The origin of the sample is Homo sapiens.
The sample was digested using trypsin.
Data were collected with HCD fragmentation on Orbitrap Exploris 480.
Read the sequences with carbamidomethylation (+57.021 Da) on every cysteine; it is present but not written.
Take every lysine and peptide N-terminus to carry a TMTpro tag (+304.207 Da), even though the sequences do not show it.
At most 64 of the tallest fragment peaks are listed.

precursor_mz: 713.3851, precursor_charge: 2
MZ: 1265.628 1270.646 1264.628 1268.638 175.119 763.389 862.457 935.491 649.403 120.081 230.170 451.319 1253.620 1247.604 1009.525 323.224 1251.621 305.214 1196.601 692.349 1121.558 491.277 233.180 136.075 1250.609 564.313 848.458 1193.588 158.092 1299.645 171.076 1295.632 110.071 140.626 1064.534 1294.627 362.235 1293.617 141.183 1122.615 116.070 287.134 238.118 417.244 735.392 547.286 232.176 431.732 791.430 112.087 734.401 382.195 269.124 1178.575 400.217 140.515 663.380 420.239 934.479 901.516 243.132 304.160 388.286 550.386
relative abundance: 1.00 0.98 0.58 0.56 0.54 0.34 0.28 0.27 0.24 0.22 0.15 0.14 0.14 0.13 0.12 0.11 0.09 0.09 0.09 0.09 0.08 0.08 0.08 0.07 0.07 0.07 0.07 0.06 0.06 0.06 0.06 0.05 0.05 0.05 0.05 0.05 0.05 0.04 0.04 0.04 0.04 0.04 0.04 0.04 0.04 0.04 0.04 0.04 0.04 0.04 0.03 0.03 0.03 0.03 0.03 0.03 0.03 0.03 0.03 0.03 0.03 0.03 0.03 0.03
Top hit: GESGGAVFLER
Conf.: 0.99
Competing matches: none
Molecular formula: C56[13C]7H101N15[15N]2O20
Calculated monoisotopic mass: 1424.7584 Da
Error: -2.0 ppm
Bond coverage: 9 of 10
Source protein: Complement C2 (C2, P06681)
Location: 677-687
Organism: Homo sapiens
Observed mass: 1424.756 Da
Assignments:
m/z 175.119: y1
m/z 763.389: b6
m/z 862.457: b7
m/z 935.491: y9
m/z 120.081: Imm-F
m/z 1009.525: b8
m/z 305.214: cleaved tag
m/z 692.349: b5
m/z 491.277: b2
m/z 564.313: y4
m/z 848.458: y8
m/z 158.092: y1-NH3
m/z 1064.534: y10
m/z 362.235: b1
m/z 1122.615: b9
m/z 287.134: y2-NH3
m/z 417.244: y3
m/z 735.392: a6
m/z 547.286: y4-NH3
m/z 112.087: Imm-R-NH3
m/z 400.217: y3-NH3
m/z 663.380: y5
m/z 304.160: y2